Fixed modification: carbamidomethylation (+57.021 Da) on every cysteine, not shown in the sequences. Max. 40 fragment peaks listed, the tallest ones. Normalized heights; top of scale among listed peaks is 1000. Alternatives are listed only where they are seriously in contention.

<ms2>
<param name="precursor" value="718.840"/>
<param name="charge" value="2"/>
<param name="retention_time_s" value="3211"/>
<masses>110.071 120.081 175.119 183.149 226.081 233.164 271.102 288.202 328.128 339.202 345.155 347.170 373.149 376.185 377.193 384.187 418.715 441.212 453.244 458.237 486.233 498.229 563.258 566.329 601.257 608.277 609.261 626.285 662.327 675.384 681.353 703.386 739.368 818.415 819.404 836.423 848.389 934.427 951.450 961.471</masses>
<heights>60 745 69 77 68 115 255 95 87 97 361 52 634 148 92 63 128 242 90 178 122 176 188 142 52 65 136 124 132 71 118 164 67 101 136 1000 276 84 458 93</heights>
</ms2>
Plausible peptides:
- (-17.03)-QNFIDPLQNLHD, probability 0.99
PTMs: cyclisation to pyroglutamate on the N-terminus
Elemental formula: C64H93N17O21
Calculated monoisotopic mass: 1435.6732 Da
Intensity explained: 77%
Cleavages seen: 9 of 11
Protein's organism: Homo sapiens
Measured neutral mass: 1435.665 Da
Annotation:
m/z 110.071: immonium H
m/z 120.081: immonium F
m/z 226.081: b2
m/z 271.102: y2
m/z 339.202: PLQ internal
m/z 345.155: a3
m/z 373.149: b3
m/z 376.185: FID internal
m/z 384.187: y3
m/z 418.715: y7^2
m/z 453.244: PLQN internal
m/z 458.237: a4
m/z 486.233: b4
m/z 498.229: y4
m/z 566.329: PLQNL internal
m/z 601.257: b5
m/z 608.277: y5-H2O
m/z 609.261: y5-NH3
m/z 626.285: y5
m/z 703.386: PLQNLH internal
m/z 739.368: y6
m/z 818.415: y7-H2O
m/z 819.404: y7-NH3
m/z 836.423: y7
m/z 934.427: y8-NH3
m/z 951.450: y8

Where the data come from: Sample origin: Homo sapiens. Note that fragmentation was by HCD.